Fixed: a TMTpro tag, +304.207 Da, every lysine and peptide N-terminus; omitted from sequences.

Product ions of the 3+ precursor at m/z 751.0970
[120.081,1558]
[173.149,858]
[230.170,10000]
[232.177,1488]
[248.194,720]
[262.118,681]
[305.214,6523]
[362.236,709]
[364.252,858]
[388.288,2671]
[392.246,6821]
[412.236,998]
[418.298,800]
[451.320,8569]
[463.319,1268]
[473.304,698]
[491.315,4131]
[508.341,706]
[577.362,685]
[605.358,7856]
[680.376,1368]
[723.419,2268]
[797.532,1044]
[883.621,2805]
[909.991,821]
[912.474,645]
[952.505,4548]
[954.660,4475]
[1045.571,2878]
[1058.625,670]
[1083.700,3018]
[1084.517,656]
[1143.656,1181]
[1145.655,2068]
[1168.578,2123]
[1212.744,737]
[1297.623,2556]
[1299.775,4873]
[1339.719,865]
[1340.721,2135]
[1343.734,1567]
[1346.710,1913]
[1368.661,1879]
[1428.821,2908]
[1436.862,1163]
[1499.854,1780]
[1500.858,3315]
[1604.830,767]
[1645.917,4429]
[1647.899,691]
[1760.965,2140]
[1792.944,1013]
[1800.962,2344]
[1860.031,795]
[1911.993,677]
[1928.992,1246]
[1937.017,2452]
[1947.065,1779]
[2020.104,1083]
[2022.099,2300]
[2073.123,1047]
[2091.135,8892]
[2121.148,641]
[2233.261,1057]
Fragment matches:
451.320	y1
883.621	y2
954.660	y3
1083.700	y4
1212.744	y5
1299.775	y6
1428.821	y7
1499.854	y8
1760.965	y10
1860.031	y11
392.246	b1
491.315	b2
605.358	b3
952.505	b6
1168.578	b8
1297.623	b9
1368.661	b10
1800.962	b11
473.304	b2-H2O
364.252	a1
463.319	a2
577.362	a3
262.118	internal NF
120.081	immonium F
305.214	cleaved tag
Proposed sequence: SVNFAESEEAKK, 99%
PTMs: only the fixed ones | Calculated monoisotopic mass: 2250.2677 Da | Mass error: +0.6 ppm | Explained intensity: 52% | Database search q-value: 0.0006 | Termini: one end was not made by the enzyme | Residues whose order the peaks leave open: none

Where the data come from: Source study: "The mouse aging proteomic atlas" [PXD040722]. In terms of species, the sample is from Mus musculus. The sample: strain: C57BL/6J; genotype: wild type; mixed in run: ages 6, 15, 24 and 30 months. Digestion enzyme: trypsin. Instrument for these spectra: Orbitrap Fusion Lumos.